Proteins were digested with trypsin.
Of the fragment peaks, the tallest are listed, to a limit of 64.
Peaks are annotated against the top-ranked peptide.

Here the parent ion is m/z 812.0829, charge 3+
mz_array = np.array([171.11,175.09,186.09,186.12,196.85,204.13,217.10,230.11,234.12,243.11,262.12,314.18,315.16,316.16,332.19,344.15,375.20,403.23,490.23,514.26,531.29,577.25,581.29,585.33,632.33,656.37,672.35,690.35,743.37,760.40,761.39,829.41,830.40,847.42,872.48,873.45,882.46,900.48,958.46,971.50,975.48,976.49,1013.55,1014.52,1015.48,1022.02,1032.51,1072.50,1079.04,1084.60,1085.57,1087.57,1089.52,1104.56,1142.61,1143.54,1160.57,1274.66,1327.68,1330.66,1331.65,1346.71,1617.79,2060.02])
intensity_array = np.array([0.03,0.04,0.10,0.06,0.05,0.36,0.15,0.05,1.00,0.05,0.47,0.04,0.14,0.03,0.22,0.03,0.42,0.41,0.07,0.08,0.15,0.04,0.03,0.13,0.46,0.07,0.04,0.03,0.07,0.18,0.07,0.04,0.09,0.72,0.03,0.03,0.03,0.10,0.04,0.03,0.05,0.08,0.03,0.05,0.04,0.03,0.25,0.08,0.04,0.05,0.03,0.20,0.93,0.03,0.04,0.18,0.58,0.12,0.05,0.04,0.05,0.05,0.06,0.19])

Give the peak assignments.
internal-GL: 171.11
internal-QG: 186.09
y2-18: 186.12
y2: 204.13
internal-TQ: 230.11
a2: 234.12
internal-GGQ: 243.11
b2: 262.12
y3-18: 314.18
y3-17: 315.16
y3: 332.19
internal-QSQ: 344.15
b3: 375.20
y4: 403.23
b4: 490.23
y5-17: 514.26
y5: 531.29
b5: 577.25
b11(2+): 581.29
y6: 632.33
b6-18: 672.35
b6: 690.35
y7-17: 743.37
y7: 760.40
y8-18: 829.41
y8-17: 830.40
y8: 847.42
y9-17: 958.46
y9: 975.48
b9: 976.49
y10-17: 1015.48
y21-17(2+): 1022.02
y10: 1032.51
y11-17: 1072.50
y11: 1089.52
b10: 1104.56
y12-17: 1143.54
y12: 1160.57
b12: 1274.66
b13-18: 1327.68
y14: 1330.66
y21: 2060.02

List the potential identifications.
NFLDSLKGTQGLAGGQSQTQAQGK, probability 99%